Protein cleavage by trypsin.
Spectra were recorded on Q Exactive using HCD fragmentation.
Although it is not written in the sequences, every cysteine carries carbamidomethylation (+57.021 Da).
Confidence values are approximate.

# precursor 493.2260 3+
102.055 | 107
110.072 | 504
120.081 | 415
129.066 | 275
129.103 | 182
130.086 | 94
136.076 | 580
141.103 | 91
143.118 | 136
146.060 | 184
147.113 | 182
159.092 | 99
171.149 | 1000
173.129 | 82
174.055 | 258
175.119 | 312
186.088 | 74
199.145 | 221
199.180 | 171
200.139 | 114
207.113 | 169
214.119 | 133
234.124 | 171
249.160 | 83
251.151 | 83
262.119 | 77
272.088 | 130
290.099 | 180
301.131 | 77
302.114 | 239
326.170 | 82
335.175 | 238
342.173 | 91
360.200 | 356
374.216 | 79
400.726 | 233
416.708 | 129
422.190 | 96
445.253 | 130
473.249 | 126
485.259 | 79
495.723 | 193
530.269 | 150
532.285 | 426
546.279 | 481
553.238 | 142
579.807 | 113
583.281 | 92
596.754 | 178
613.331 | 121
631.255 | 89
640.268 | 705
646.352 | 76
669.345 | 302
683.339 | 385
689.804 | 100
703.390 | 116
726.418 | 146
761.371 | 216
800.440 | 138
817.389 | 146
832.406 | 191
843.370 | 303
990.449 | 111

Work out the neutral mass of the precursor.
1476.656 Da; that is (m/z − 1.00728) times 3.

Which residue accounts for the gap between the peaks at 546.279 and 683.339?
Measured gap 137.060 versus residue mass 137.059: a match to histidine (H).

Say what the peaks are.
imm. H 110.07; imm. F 120.08; imm. W 159.09; a2 171.15; y1 175.12; GQ internal 186.09; b2 199.15; SSD-H2O internal 272.09; SSD internal 290.10; y5++ 342.17; y3 360.20; y6++ 422.19; y7++ 495.72; y4 546.28; y8++ 553.24; y9++ 596.75; y10++ 640.27; y5 683.34; y11++ 689.80; y6 843.37

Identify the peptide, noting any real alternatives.
VVSSDFCHWGQR
Est. probability: 99%

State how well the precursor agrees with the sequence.
The m/z calculates to 493.2262, so the error is -0.4 ppm.